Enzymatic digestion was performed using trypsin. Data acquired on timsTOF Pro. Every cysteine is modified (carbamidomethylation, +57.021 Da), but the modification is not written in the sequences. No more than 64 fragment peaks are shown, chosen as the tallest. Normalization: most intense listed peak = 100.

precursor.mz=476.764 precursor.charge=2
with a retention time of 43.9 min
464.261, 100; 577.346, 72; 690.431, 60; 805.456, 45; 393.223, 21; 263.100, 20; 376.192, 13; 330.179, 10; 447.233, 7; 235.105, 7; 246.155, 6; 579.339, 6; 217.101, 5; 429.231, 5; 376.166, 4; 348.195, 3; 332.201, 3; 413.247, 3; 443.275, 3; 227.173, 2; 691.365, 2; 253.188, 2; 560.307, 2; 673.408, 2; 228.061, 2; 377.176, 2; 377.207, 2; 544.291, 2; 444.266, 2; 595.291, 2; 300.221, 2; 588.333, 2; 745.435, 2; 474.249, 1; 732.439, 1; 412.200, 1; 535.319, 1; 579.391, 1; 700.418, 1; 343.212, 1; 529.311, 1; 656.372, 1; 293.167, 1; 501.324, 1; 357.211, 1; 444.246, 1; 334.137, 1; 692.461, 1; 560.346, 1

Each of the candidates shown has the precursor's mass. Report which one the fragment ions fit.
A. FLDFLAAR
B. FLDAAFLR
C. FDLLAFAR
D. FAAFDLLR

Option: C; peptide: FDLLAFAR.

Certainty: secure
Assigned peaks: 246.155: y2, 393.223: y3, 464.261: y4, 577.346: y5, 690.431: y6, 805.456: y7, 263.100: b2, 376.192: b3, 560.307: b5, 447.233: y4-NH3, 673.408: y6-NH3, 235.105: a2, 348.195: a3